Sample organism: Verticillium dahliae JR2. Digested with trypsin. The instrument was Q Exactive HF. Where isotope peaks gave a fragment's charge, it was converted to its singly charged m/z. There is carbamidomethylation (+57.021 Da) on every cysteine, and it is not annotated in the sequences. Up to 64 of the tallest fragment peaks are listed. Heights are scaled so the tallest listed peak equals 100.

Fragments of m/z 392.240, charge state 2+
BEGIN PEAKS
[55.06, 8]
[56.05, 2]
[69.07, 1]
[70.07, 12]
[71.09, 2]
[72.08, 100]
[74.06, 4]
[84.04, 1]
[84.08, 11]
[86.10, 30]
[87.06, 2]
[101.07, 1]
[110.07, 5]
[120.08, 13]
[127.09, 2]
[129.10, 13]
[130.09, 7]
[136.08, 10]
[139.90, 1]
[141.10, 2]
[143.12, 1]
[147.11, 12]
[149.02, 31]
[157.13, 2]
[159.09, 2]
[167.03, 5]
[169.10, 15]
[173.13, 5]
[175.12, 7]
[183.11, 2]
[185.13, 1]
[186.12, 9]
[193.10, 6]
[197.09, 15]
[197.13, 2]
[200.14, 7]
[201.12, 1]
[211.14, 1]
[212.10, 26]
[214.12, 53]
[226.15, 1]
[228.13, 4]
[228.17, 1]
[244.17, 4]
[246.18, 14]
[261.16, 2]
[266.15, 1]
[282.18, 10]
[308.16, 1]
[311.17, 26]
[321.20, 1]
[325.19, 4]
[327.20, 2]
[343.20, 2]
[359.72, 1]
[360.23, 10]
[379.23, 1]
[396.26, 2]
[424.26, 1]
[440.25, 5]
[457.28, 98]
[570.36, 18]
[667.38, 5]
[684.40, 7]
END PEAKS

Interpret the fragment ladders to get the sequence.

The precursor's neutral mass is 782.465 Da, given m/z 392.240 and charge 2+.

Series: y; read from: C-terminus; start: water plus a proton (19.018):
y1 147.11: +128.09 = K
y2 246.18: +99.07 = V
y3 360.23: +114.05 = N
y4 457.28: +97.05 = P
y5 570.36: +113.08 = L/I
y6 684.40: +114.04 = N
Step from the final y ion to the whole peptide (MH+): 99.07 = V

b ladder as read from the N-terminus, with a proton (1.007) as the base:
b2 214.12: +213.11 = a gap that could be G + R, or N + V
b3 327.20: +113.08 = L/I
b4 424.26: +97.06 = P
From the final b ion to the whole peptide (MH+ minus water): 341.20 = a stretch that the mass alone does not identify

Matched peptide: VNIPNVK. Calculated mass: 782.465 Da. The mass differences alone cannot distinguish L from I.

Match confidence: confident, 99%
Assignments: 70.07 is imm(P), 72.08 is imm(V), 84.08 is imm(K-NH3), 86.10 is imm(L/I), 87.06 is imm(N), 129.10 is y1-H2O, 130.09 is y1-NH3, 147.11 is y1, 186.12 is a2, 197.09 is b2-NH3, 200.14 is internal NI-CO, 211.14 is internal IP, 212.10 is internal PN, 214.12 is b2, 228.13 is internal NI, 228.17 is y2-H2O, 246.18 is y2, 311.17 is internal PNV, 325.19 is internal NIP, 327.20 is b3, 343.20 is y3-NH3, 360.23 is y3, 396.26 is a4, 424.26 is b4, 440.25 is y4-NH3, 457.28 is y4, 570.36 is y5, 667.38 is y6-NH3, 684.40 is y6